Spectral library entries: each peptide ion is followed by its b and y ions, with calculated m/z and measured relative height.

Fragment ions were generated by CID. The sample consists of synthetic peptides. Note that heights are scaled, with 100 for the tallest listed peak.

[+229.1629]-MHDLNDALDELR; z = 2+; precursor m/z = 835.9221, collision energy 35
{288.203, 23} [y2] {358.701, 1} [y6(2+)] {361.211, 17} [b1] {417.246, 33} [y3] {478.229, 9} [b6(2+)] {498.270, 13} [b2] {513.747, 9} [b7(2+)] {532.273, 5} [y4]
{570.289, 3} [b8(2+)] {613.297, 95} [b3] {627.803, 17} [b9(2+)] {645.357, 4} [y5] {655.820, 11} [y11(2+)] {692.324, 10} [b10(2+)] {716.394, 100} [y6] {726.381, 11} [b4]
{748.866, 2} [b11(2+)] {840.424, 4} [b5] {945.464, 10} [y8] {955.451, 88} [b6] {1026.488, 11} [b7] {1058.548, 90} [y9] {1139.572, 11} [b8] {1173.575, 23} [y10]
{1254.599, 45} [b9] {1310.634, 28} [y11] {1383.641, 20} [b10] {1496.725, 7} [b11]

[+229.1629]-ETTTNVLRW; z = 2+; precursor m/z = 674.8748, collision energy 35
{205.097, 2} [y1] {344.200, 20} [y5(2+)] {359.213, 26} [b1] {361.198, 5} [y2] {460.260, 11} [b2] {474.282, 7} [y3] {561.308, 14} [b3] {573.351, 100} [y4]
{662.356, 7} [b4] {687.394, 6} [y5] {776.399, 50} [b5] {788.441, 11} [y6] {875.467, 63} [b6] {889.489, 17} [y7] {988.551, 37} [b7] {990.537, 47} [y8]

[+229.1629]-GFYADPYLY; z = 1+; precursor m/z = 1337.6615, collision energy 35
{434.260, 3} [b2] {597.323, 8} [b3] {668.361, 8} [b4] {783.387, 100} [b5] {880.440, 1} [b6] {1043.504, 13} [b7] {1156.588, 26} [b8]

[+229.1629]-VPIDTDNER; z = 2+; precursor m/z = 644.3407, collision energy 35
{329.239, 52} [b1] {418.204, 35} [y3] {426.291, 1} [b2] {480.225, 2} [y8(2+)] {539.375, 6} [b3] {634.279, 42} [y5] {654.402, 43} [b4] {749.306, 4} [y6]
{755.450, 2} [b5] {862.390, 1} [y7] {870.477, 27} [b6] {959.443, 100} [y8] {984.520, 2} [b7] {1113.562, 7} [b8]

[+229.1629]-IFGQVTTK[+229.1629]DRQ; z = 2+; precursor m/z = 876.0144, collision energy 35
{303.178, 5} [y2] {343.254, 5} [b1] {490.323, 4} [b2] {547.344, 2} [b3] {631.357, 2} [y9(2+)] {667.416, 2} [b8(2+)] {675.403, 7} [b4] {704.891, 6} [y10(2+)]
{724.929, 7} [b9(2+)] {774.471, 6} [b5] {775.462, 3} [y4] {802.980, 100} [b10(2+)] {977.558, 6} [y6] {1076.626, 4} [y7] {1261.706, 6} [y9] {1333.824, 1} [b8]
{1408.775, 12} [y10] {1448.851, 12} [b9] {1604.952, 2} [b10]

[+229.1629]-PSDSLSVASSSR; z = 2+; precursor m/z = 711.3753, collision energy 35
{349.183, 1} [y3] {414.255, 5} [b2] {436.215, 3} [y4] {507.252, 5} [y5] {529.282, 93} [b3] {606.321, 4} [y6] {616.314, 7} [b4] {693.353, 20} [y7]
{729.398, 7} [b5] {806.437, 4} [y8] {816.430, 12} [b6] {893.469, 100} [y9] {915.498, 11} [b7] {986.536, 15} [b8] {1008.496, 5} [y10] {1073.568, 7} [b9]
{1095.528, 6} [y11] {1160.600, 2} [b10] {1247.632, 10} [b11]

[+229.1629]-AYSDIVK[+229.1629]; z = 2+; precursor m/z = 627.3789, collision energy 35
{301.207, 18} [b1] {376.276, 34} [y1] {464.271, 18} [b2] {475.344, 21} [y2] {551.303, 12} [b3] {588.428, 84} [y3] {666.330, 100} [b4] {703.455, 11} [y4]
{779.414, 23} [b5] {790.487, 25} [y5] {878.482, 24} [b6] {953.551, 29} [y6]

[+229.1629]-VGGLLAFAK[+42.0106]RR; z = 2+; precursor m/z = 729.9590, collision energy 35
{329.239, 13} [b1] {331.220, 2} [y2] {386.260, 5} [b2] {443.282, 7} [b3] {501.326, 2} [y3] {508.822, 2} [y8(2+)] {537.333, 4} [y9(2+)] {556.366, 15} [b4]
{565.843, 8} [y10(2+)] {572.363, 3} [y4] {642.903, 55} [b10(2+)] {669.450, 20} [b5] {719.431, 3} [y5] {740.487, 15} [b6] {790.468, 7} [y6] {887.555, 13} [b7]
{903.552, 4} [y7] {958.592, 11} [b8] {1016.636, 7} [y8] {1073.658, 2} [y9] {1128.698, 12} [b9] {1130.679, 9} [y10] {1284.799, 100} [b10]

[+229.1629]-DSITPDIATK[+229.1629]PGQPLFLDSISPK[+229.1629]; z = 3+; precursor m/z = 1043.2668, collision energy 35
{345.197, 13} [b1] {376.276, 19} [y1] {432.229, 16} [b2] {473.328, 59} [y2] {545.313, 22} [b3] {560.361, 30} [y3] {624.874, 1} [y9(2+)] {646.361, 37} [b4]
{673.445, 11} [y4] {737.429, 20} [y11(2+)] {743.414, 2} [b5] {750.937, 81} [b10(2+)] {760.477, 70} [y5] {799.464, 3} [b11(2+)] {814.466, 10} [y13(2+)] {827.974, 10} [b12(2+)]
{858.441, 60} [b6] {875.504, 16} [y6] {892.004, 100} [b13(2+)] {940.530, 4} [b14(2+)] {971.525, 14} [b7] {988.588, 18} [y7] {993.095, 17} [y14(2+)] {997.072, 13} [b15(2+)]
{1070.606, 26} [b16(2+)] {1079.138, 8} [y16(2+)] {1127.148, 27} [b17(2+)] {1135.656, 76} [y8] {1143.609, 9} [b9] {1184.662, 98} [b18(2+)] {1193.193, 2} [y18(2+)] {1228.178, 11} [b19(2+)]
{1241.720, 57} [y19(2+)] {1248.740, 3} [y9] {1284.720, 22} [b20(2+)] {1292.244, 15} [y20(2+)] {1328.236, 27} [b21(2+)] {1345.793, 55} [y10] {1348.786, 5} [y21(2+)] {1376.762, 2} [b22(2+)]
{1392.302, 21} [y22(2+)] {1473.851, 3} [y11] {1500.867, 19} [b10] {1530.873, 4} [y12] {1597.920, 1} [b11] {1627.926, 56} [y13] {1783.000, 7} [b13] {1993.137, 2} [b15]

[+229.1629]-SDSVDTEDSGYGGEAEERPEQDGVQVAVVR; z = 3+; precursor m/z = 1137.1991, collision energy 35
{432.229, 19} [b2] {444.293, 2} [y4] {519.261, 7} [b3] {543.361, 2} [y5] {600.323, 2} [y11(2+)] {618.330, 6} [b4] {671.420, 2} [y6] {726.900, 21} [y13(2+)]
{733.357, 45} [b5] {770.488, 2} [y7] {791.421, 15} [y14(2+)] {827.510, 88} [y8] {834.404, 3} [b6] {855.942, 2} [y15(2+)] {891.461, 24} [y16(2+)] {942.537, 5} [y9]
{955.982, 3} [y17(2+)] {963.447, 9} [b7] {984.493, 3} [y18(2+)] {1013.003, 6} [y19(2+)] {1057.453, 12} [b18(2+)] {1070.595, 12} [y10] {1078.474, 54} [b8] {1094.535, 5} [y20(2+)]
{1105.980, 6} [b19(2+)] {1123.046, 2} [y21(2+)] {1165.506, 3} [b9] {1166.562, 100} [y22(2+)] {1170.501, 5} [b20(2+)] {1199.638, 2} [y11] {1222.527, 4} [b10] {1224.075, 9} [y23(2+)]
{1234.530, 4} [b21(2+)] {1288.597, 3} [y24(2+)] {1292.044, 90} [b22(2+)] {1296.691, 18} [y12] {1320.555, 3} [b23(2+)] {1339.120, 63} [y25(2+)] {1370.089, 6} [b24(2+)] {1385.591, 5} [b11]
{1396.634, 7} [y26(2+)] {1434.118, 6} [b25(2+)] {1442.612, 3} [b12] {1446.168, 4} [y27(2+)] {1452.792, 1} [y13] {1483.652, 4} [b26(2+)] {1489.684, 36} [y28(2+)] {1519.171, 5} [b27(2+)]
{1547.198, 5} [y29(2+)] {1568.705, 4} [b28(2+)] {1581.834, 3} [y14] {1618.239, 6} [b29(2+)] {1628.676, 11} [b14] {1699.713, 1} [b15] {1828.756, 7} [b16] {1957.798, 3} [b17]

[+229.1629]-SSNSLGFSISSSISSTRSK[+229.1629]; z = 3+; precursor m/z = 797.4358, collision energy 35
{317.202, 3} [b1] {360.732, 1} [y4(2+)] {376.276, 14} [y1] {404.234, 3} [b2] {447.764, 3} [y6(2+)] {463.308, 10} [y2] {504.306, 5} [y7(2+)] {518.277, 6} [b3]
{547.822, 4} [y8(2+)] {591.338, 4} [y9(2+)] {605.309, 13} [b4] {619.409, 5} [y3] {634.854, 7} [y10(2+)] {691.396, 6} [y11(2+)] {718.393, 19} [b5] {720.457, 8} [y4]
{734.912, 14} [y12(2+)] {775.415, 100} [b6] {807.489, 5} [y5] {808.446, 5} [y13(2+)] {836.957, 13} [y14(2+)] {893.499, 13} [y15(2+)] {894.521, 15} [y6] {922.483, 12} [b7]
{937.015, 6} [y16(2+)] {964.500, 7} [b17(2+)] {994.036, 8} [y17(2+)] {1007.605, 11} [y7] {1009.515, 12} [b8] {1037.552, 18} [y18(2+)] {1094.637, 8} [y8] {1122.599, 7} [b9]
{1181.669, 5} [y9] {1209.631, 2} [b10] {1268.701, 8} [y10] {1381.785, 2} [y11] {1383.695, 2} [b12] {1468.817, 2} [y12]